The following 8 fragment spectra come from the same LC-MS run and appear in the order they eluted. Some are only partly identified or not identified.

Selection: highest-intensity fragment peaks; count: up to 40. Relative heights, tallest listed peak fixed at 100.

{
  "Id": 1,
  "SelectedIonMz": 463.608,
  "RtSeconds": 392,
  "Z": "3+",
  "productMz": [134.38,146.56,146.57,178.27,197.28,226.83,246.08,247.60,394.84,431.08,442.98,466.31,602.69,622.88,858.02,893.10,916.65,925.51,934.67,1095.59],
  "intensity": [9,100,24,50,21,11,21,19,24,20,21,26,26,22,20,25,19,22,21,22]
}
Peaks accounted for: no ion series assigned
ID: no reliable match

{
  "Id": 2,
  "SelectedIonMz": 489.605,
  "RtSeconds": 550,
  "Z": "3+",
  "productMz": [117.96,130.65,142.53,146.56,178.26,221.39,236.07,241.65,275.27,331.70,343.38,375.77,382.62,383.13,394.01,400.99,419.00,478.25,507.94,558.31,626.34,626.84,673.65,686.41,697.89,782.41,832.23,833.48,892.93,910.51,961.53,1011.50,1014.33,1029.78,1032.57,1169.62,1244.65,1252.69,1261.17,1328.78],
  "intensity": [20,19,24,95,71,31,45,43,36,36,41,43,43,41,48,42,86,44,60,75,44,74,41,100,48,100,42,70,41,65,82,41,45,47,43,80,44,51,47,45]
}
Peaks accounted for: z7 (782.41); z8 +K (910.51); z11^2+ +GQR (626.34); c5 (558.31); c6 +K (686.41); c7 +F (833.48); c8 +Q (961.53); c9 +A (1032.57); c10 +H (1169.62); c12^2+ +KP (697.89); z11+H (1252.69)
ID: AQGQRKFQAHKPA
Confidence: 0.98
Modifications: none; Explained intensity: 36%; Bonds covered: 8 of 12; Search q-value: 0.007; Protein: Leydig cell tumor 10 kDa protein homolog (C19orf53, Q9UNZ5)

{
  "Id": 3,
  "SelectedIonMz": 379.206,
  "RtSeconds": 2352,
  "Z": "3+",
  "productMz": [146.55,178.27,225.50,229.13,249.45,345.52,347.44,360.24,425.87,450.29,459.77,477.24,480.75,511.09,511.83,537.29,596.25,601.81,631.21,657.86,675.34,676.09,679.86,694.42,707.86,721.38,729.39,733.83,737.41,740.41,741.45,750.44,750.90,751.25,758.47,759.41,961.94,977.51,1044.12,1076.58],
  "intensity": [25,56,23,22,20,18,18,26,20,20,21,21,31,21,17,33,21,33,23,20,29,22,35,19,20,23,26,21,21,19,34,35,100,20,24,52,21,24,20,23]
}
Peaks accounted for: no ion series assigned
ID: no peptide assigned

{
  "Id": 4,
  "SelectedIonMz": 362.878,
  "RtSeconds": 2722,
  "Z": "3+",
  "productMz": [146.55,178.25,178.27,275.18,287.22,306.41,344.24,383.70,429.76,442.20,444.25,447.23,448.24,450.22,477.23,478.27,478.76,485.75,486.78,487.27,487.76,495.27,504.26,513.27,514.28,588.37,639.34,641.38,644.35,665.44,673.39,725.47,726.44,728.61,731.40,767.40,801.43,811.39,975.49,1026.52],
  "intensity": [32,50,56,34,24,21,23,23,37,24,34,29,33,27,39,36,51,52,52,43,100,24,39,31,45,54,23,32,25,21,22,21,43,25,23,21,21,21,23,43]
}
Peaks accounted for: y8^2+ (487.27); z7 (801.43); b8^2+ (478.27); c2 +LR (287.22); c5 +MAV (588.37); c7^2+ +RN (429.76); c8^2+ +N (486.78); y8-NH3^2+ (478.76)
ID: LRMAVRNNL
Confidence: 0.80

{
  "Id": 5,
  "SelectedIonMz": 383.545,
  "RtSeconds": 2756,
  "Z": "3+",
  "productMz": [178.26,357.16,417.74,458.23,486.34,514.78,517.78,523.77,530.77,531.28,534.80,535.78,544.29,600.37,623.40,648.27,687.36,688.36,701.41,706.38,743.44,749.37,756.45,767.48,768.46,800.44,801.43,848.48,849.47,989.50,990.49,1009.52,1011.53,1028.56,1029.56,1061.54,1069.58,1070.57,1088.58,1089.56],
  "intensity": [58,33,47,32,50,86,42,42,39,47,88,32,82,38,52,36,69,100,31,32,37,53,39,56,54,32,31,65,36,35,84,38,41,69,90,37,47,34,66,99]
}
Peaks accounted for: z5 (600.37); z6 +T (701.41); z7 +F (848.48); c5 (706.38); c6^2+ +K (417.74); c8^2+ +AE (517.78)
ID: FHFTRKAEL
Confidence: 0.80

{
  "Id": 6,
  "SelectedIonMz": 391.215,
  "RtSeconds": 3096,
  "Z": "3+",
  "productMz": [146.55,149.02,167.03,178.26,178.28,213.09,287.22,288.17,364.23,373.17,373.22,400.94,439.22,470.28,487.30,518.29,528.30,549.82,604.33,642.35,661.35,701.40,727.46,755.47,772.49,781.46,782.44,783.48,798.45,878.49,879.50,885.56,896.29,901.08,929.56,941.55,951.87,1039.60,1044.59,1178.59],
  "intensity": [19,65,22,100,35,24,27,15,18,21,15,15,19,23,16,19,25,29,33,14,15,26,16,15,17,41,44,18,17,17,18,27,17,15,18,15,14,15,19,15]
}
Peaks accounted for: no ion series assigned
ID: not identified

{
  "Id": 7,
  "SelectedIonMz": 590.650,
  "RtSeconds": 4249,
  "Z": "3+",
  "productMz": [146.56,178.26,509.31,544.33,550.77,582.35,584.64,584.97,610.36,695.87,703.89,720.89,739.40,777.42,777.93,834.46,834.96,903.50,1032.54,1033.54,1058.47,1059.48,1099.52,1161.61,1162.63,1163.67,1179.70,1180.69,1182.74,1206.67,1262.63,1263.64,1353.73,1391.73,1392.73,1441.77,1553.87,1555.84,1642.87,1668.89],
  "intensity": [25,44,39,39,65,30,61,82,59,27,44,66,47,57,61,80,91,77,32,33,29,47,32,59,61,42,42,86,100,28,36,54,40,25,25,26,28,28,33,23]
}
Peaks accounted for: y12^2+ (703.89); z8 (903.50); z9 +E (1032.54); z10 +E (1161.61); z11 +T (1262.63); z12^2+ +K (695.87); c4 (509.31); c5 +T (610.36); c6 +E (739.40); c10 (1206.67); c11 +F (1353.73); c12^2+ +S (720.89); c13 +L (1553.87); c13^2+ (777.42); c14^2+ +N (834.46); precursor-H2O^3+ (584.64); precursor-NH3^3+ (584.97); c14^2+ isotope (834.96); z11 isotope (1263.64)
ID: ISYKTEEKPIFSLNT
Confidence: 0.99
Modifications: none; Explained intensity: 53%; Bonds covered: 10 of 14; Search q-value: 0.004; Protein: ATP synthase F(1) complex subunit gamma, mitochondrial (ATP5F1C, P36542)

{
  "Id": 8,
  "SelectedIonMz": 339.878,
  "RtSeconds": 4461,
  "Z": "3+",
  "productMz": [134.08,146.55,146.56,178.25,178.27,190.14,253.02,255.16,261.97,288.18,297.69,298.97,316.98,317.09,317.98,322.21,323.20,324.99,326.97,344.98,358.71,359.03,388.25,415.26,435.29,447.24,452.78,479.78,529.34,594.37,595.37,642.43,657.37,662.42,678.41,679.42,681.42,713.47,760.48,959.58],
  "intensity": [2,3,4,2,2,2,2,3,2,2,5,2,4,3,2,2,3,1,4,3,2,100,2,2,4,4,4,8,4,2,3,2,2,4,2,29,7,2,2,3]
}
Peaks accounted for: y5 (662.42); y6^2+ +L (388.25); y7^2+ +E (452.78); c4 (529.34); c5 +L (642.43); c6 +A (713.47); c7^2+ +R (435.29); y5-NH3^2+ (323.20); z6+H (760.48); b6-NH3 (679.42)
ID: LELRLARF
Confidence: 0.99
Modifications: none; Explained intensity: 24%; Bonds covered: 7 of 7; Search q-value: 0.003; Protein: Pre-mRNA-splicing factor SYF1 (XAB2, Q9HCS7)

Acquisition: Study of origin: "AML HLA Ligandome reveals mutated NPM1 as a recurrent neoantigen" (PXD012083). Sample: Homo sapiens. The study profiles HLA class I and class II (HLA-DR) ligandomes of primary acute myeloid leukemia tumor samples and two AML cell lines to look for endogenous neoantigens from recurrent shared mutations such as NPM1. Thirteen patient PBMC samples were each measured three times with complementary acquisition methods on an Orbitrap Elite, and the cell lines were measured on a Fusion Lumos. Conditions of this sample: clinical group: acute myeloid leukemia; extract: HLA-bound peptides (immunoprecipitation). Undigested sample; no protease applied. The fragmentation method was EThcD.